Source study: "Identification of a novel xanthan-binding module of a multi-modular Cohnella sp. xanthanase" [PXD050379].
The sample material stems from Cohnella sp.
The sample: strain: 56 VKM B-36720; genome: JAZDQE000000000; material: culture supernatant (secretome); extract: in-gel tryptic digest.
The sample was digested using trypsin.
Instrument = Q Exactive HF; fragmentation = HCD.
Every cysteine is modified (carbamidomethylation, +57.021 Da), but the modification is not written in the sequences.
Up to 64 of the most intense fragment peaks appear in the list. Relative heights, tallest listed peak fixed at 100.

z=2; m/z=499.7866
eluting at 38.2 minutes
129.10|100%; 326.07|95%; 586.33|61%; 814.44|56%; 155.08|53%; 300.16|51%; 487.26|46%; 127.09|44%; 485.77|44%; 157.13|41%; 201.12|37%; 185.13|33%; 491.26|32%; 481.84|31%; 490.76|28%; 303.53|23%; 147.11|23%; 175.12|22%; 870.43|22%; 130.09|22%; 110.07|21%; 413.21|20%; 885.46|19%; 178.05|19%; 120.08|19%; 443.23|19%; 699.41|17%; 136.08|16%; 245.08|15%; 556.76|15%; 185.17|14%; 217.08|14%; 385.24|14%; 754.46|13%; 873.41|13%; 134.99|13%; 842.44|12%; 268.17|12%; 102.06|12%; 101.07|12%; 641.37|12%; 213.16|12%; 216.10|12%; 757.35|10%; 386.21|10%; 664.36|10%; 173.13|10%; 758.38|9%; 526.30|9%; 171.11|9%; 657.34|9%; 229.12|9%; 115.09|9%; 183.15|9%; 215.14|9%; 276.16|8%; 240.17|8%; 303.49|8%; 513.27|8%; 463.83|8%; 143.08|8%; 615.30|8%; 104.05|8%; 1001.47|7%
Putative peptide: LADIVTPNR [confident, 99%]
Mods: none
Molecular formula: C43H75N13O14
Calculated monoisotopic mass: 997.5556 Da
Precursor mass error: +3.0 ppm
Share of listed intensity explained: 24%
Backbone bonds with an ion: 6 of 8
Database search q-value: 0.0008
Source protein: Ribosome-binding ATPase YchF (ychF, A0ABT6TU18)
Neutral mass: 997.559 Da
Residues the ladder does not order: L1-A2, P7-N8
Peak annotations:
129.10|100% (unassigned); 326.07|95% (unassigned); 586.33|61% (y_5); 814.44|56% (y_7); 155.08|53% (unassigned); 300.16|51% (b_3); 487.26|46% (y_4); 127.09|44% (unassigned); 485.77|44% (unassigned); 157.13|41% (a_2); 201.12|37% (unassigned); 185.13|33% (b_2); 491.26|32% (unassigned); 481.84|31% (unassigned); 490.76|28% (unassigned); 303.53|23% (unassigned); 147.11|23% (unassigned); 175.12|22% (y_1); 870.43|22% (unassigned); 130.09|22% (unassigned); 110.07|21% (unassigned); 413.21|20% (unassigned); 885.46|19% (unassigned); 178.05|19% (unassigned); 120.08|19% (unassigned); 443.23|19% (unassigned); 699.41|17% (y_6); 136.08|16% (unassigned); 245.08|15% (unassigned); 556.76|15% (unassigned); 185.17|14% (unassigned); 217.08|14% (unassigned); 385.24|14% (unassigned); 754.46|13% (unassigned); 873.41|13% (unassigned); 134.99|13% (unassigned); 842.44|12% (unassigned); 268.17|12% (unassigned); 102.06|12% (unassigned); 101.07|12% (unassigned); 641.37|12% (unassigned); 213.16|12% (unassigned); 216.10|12% (unassigned); 757.35|10% (unassigned); 386.21|10% (y_3); 664.36|10% (unassigned); 173.13|10% (unassigned); 758.38|9% (unassigned); 526.30|9% (unassigned); 171.11|9% (unassigned); 657.34|9% (unassigned); 229.12|9% (unassigned); 115.09|9% (unassigned); 183.15|9% (unassigned); 215.14|9% (unassigned); 276.16|8% (unassigned); 240.17|8% (unassigned); 303.49|8% (unassigned); 513.27|8% (unassigned); 463.83|8% (unassigned); 143.08|8% (unassigned); 615.30|8% (unassigned); 104.05|8% (unassigned); 1001.47|7% (unassigned)